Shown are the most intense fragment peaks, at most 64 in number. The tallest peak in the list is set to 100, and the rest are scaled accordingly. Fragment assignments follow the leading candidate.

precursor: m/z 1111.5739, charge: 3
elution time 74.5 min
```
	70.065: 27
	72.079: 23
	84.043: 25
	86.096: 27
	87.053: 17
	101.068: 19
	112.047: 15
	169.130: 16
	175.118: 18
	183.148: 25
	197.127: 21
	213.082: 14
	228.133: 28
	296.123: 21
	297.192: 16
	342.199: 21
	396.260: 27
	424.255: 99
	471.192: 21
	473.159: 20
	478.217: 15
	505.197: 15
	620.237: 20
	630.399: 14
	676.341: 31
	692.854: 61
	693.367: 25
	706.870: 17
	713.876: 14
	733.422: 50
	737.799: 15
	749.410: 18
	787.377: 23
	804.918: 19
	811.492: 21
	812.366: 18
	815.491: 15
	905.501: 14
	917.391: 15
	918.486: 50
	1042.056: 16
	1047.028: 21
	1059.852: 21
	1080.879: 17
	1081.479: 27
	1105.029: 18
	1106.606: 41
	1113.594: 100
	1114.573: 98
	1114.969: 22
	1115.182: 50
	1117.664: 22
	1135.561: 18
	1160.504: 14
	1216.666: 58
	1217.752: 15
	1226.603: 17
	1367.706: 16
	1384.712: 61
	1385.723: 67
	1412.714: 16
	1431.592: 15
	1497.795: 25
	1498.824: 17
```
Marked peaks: 424.255 is b5, 1385.723 is y13 M+1, 692.854 is y13²⁺, 1384.712 is y13, 228.133 is b3, 396.260 is a5, 70.065 is imm(P), 86.096 is imm(L/I), 1497.795 is y14, 72.079 is imm(V), 1117.664 is b12, 175.118 is y1, 749.410 is y14²⁺, 1367.706 is y13-NH3
Peptide call: AGVPVPLVEAAIIDGDGNFLPADGETQGELVLR (uncertain)
Observed mass: 3331.700 Da

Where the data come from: The sample is from Pseudomonas putida KT2440. Recorded for this sample: strain: KT2440; material: cell pellet; time: 10 hours. Protein digestion was performed with trypsin. The data come from 6550 iFunnel Q-TOF LC/MS.